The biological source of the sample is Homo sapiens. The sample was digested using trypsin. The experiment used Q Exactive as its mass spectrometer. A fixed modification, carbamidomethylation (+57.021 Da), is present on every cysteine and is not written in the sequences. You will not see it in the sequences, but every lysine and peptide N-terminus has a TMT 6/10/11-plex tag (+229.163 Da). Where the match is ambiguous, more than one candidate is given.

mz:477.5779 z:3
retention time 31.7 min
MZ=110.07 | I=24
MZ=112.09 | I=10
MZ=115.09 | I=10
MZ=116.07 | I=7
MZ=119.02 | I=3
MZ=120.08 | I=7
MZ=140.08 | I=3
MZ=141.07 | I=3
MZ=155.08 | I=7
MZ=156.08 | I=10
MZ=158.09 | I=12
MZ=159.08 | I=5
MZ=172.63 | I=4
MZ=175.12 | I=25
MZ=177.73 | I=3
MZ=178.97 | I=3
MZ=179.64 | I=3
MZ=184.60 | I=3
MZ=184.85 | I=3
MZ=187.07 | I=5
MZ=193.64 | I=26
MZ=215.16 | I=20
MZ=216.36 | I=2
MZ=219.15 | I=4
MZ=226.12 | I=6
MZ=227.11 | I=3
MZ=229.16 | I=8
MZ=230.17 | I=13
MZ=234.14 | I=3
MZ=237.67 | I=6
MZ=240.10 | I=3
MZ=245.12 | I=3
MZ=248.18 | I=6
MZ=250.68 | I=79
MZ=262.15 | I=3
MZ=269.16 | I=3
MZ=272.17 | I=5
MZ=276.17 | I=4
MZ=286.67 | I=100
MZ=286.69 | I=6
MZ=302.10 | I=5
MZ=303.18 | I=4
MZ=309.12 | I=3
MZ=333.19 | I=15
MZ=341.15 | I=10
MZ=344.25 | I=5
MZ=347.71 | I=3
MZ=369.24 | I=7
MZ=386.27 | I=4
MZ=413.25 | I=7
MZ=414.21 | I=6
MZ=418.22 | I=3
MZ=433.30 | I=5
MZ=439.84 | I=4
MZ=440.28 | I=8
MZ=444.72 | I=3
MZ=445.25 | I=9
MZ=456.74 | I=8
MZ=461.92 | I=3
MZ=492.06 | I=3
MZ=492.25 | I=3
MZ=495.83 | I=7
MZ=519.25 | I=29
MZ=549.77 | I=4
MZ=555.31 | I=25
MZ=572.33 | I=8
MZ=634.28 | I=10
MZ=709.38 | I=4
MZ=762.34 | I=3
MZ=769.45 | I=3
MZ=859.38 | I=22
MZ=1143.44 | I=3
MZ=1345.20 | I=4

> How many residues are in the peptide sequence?
Residue count: 12.

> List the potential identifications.
RADPGADGEASR
ID confidence: 0.99

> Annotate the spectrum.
[(175.12, "y1"), (262.15, "y2"), (333.19, "y3"), (519.25, "y5"), (634.28, "y6"), (762.34, "y8"), (859.38, "y9"), (386.27, "b1"), (193.64, "b1^2+"), (229.16, "b2^2+"), (572.33, "b3"), (286.67, "b3^2+"), (456.74, "b7^2+"), (549.77, "b9^2+"), (158.09, "y1-17"), (245.12, "y2-17"), (440.28, "b2-17"), (555.31, "b3-17"), (709.38, "b5-17"), (141.07, "int AS-18"), (155.08, "int PG"), (159.08, "int AS"), (187.07, "int AD"), (226.12, "int PGA"), (302.10, "int DGE"), (341.15, "int ADPG"), (112.09, "imm(R-17)"), (230.17, "tag ion")]

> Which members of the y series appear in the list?
y1, y2, y3, y5, y6, y8 and y9.